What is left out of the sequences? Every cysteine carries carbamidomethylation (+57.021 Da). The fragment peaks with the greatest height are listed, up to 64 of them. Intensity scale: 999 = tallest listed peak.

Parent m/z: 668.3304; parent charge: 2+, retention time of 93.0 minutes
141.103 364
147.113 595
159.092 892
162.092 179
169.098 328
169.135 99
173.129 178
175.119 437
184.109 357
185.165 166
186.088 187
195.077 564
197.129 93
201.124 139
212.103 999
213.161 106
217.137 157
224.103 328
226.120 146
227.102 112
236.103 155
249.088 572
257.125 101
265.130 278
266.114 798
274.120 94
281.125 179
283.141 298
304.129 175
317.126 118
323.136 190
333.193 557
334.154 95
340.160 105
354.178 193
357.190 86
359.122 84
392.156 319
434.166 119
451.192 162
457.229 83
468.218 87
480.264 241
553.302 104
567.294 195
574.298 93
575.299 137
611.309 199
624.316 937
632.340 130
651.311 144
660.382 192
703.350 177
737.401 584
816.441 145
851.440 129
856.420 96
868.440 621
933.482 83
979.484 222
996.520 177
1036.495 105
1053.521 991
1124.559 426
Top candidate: NPAGQMIGSFWK
Probability: 99%
Mods: none; Formula: C61H90N16O16S; Monoisotopic mass: 1334.6441 Da; Precursor error: +1.6 ppm; Intensity explained: 67%; Bond coverage: 11 of 11; Neutral mass: 1334.646 Da; Order not fixed by the main ion series: none
Interpreted peaks:
141.103 364 int(PA-CO)
147.113 595 y1+
159.092 892 immonium W
162.092 179 ?
169.098 328 int(PA)
169.135 99 ?
173.129 178 ?
175.119 437 ?
184.109 357 a2+
185.165 166 ?
186.088 187 int(GQ)
195.077 564 b2-NH3+
197.129 93 ?
201.124 139 ?
212.103 999 b2+
213.161 106 ?
217.137 157 ?
224.103 328 ?
226.120 146 int(PAG)
227.102 112 ?
236.103 155 ?
249.088 572 ?
257.125 101 int(AGQ)
265.130 278 b3-H2O+
266.114 798 b3-NH3+
274.120 94 ?
281.125 179 ?
283.141 298 b3+
304.129 175 ?
317.126 118 int(GQM)
323.136 190 b4-NH3+
333.193 557 y2+
334.154 95 int(FW)
340.160 105 b4+
354.178 193 int(PAGQ)
357.190 86 ?
359.122 84 ?
392.156 319 ?
434.166 119 ?
451.192 162 b5-NH3+
457.229 83 ?
468.218 87 b5+
480.264 241 y3+
553.302 104 ?
567.294 195 y4+
574.298 93 ?
575.299 137 ?
611.309 199 y11++
624.316 937 y5+
632.340 130 ?
651.311 144 ?
660.382 192 ?
703.350 177 ?
737.401 584 y6+
816.441 145 ?
851.440 129 ?
856.420 96 ?
868.440 621 y7+
933.482 83 ?
979.484 222 ?
996.520 177 ?
1036.495 105 y9-NH3+
1053.521 991 y9+
1124.559 426 y10+

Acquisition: Sample: Bombyx mori. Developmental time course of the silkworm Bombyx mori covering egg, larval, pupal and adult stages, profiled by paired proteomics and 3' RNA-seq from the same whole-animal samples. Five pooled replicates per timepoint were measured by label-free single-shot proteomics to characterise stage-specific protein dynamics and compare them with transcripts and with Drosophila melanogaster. Recorded for this sample: material: whole animal; time: pupa, day 3 post-pupation; stage: pupa. Digested with trypsin. Setup: Orbitrap Exploris 480, HCD.